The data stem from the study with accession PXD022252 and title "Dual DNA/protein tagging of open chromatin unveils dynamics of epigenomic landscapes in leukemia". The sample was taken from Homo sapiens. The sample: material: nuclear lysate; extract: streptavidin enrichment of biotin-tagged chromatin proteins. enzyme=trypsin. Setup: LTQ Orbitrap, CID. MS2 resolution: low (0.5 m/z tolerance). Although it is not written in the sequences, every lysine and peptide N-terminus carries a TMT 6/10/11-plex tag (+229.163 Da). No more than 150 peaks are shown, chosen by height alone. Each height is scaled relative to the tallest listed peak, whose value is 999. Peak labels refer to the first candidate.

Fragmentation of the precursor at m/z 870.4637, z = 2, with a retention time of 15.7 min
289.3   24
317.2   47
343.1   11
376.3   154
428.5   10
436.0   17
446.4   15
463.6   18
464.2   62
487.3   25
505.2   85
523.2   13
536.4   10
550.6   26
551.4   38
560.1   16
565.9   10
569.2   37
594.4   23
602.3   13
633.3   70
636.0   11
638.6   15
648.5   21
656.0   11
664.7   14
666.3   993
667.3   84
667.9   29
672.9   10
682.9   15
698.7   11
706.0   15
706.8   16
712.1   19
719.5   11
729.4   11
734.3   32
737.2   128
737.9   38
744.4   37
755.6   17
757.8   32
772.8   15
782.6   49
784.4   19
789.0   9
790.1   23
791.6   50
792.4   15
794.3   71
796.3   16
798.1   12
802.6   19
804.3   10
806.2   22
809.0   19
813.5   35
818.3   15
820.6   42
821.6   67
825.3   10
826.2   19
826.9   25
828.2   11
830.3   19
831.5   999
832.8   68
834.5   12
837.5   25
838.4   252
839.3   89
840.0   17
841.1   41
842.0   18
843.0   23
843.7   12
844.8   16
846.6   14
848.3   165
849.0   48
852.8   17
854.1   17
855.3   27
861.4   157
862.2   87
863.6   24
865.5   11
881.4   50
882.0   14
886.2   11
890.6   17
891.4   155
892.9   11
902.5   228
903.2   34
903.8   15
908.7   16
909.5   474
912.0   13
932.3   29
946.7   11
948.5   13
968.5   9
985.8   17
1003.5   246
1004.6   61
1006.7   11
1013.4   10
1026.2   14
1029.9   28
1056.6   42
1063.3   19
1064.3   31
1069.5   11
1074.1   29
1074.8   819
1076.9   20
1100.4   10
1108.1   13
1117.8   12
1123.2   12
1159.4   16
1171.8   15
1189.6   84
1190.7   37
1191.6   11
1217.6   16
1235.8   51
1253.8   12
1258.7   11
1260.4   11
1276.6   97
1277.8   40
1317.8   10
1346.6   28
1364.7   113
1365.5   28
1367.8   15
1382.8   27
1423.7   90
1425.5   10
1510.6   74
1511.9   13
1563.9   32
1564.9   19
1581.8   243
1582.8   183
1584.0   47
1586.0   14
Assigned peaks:
y1+ +K: 376.3
y2+ +E: 505.2
y3+ +Q: 633.3
y4+ +T: 734.3
y5+ +P: 831.5
y6+ +A: 902.5
y7+ +T: 1003.5
y8+ +A: 1074.8
y9+ +D: 1189.6
y10+ +S: 1276.6
y11+ +F: 1423.7
b1+ +S: 317.2
b2+ +F: 464.2
b3+ +S: 551.4
b4+ +D: 666.3
b5+ +A: 737.2
b6+ +T: 838.4
b7+ +A: 909.5
b11+: 1364.7
y2-H2O+: 487.3
y5-H2O+: 813.5
y8-H2O+: 1056.6
b7-H2O+: 891.4
b11-H2O+: 1346.6
a1+: 289.3
prec-H2O++: 861.4
b4+ M+1: 667.3
b6+ M+1: 839.3
y7+ M+1: 1004.6
y9+ M+1: 1190.7
y10+ M+1: 1277.8
Top candidate: SFSDATAPTQEK (prob. 0.99)
Mods: only the fixed ones | Calculated monoisotopic mass: 1738.9143 Da | Source protein: AF4/FMR2 family member 1 (AFF1, P51825) | Measured neutral mass: 1738.913 Da